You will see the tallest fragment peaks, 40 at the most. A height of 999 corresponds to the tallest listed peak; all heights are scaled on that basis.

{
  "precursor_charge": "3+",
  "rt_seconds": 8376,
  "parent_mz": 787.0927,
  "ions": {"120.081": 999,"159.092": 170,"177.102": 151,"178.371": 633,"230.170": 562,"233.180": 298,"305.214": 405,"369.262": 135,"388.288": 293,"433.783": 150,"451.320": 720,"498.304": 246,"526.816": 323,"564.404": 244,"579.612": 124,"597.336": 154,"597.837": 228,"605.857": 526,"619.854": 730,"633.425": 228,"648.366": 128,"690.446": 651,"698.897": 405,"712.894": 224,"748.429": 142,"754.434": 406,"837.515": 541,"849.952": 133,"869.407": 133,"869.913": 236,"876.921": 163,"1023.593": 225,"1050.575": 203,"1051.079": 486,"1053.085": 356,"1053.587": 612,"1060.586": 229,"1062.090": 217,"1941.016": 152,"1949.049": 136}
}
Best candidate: [TMTpro]-K[TMTpro]EEGWWFGS[Phospho]LK[TMTpro] (0.99)
Molecular formula: C90[13C]21H167N18[15N]6O29P
Calculated mass: 2358.2595 Da
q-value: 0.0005
Observed mass: 2358.256 Da
Order not shown by the fragments: F7-S9
Annotated peaks: 120.081 -> imm F; 619.854 -> b5²⁺; 451.320 -> y1; 690.446 -> y4-H3PO4; 837.515 -> y5-H3PO4; 754.434 -> p-H3PO4³⁺; 305.214 -> tag ion; 526.816 -> b4²⁺; 498.304 -> b3²⁺; 564.404 -> y2; 633.425 -> y3-H3PO4; 1023.593 -> y6-H3PO4; 712.894 -> b6²⁺; 159.092 -> imm W; 433.783 -> b2²⁺; 369.262 -> b1²⁺

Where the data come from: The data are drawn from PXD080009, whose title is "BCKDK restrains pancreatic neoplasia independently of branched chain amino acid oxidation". Species: Mus musculus. Experimental condition: material: pancreas tissue; extract: phosphopeptide enrichment (Fe-NTA). Protease for the digest: trypsin. Measured on Orbitrap Fusion Lumos (HCD).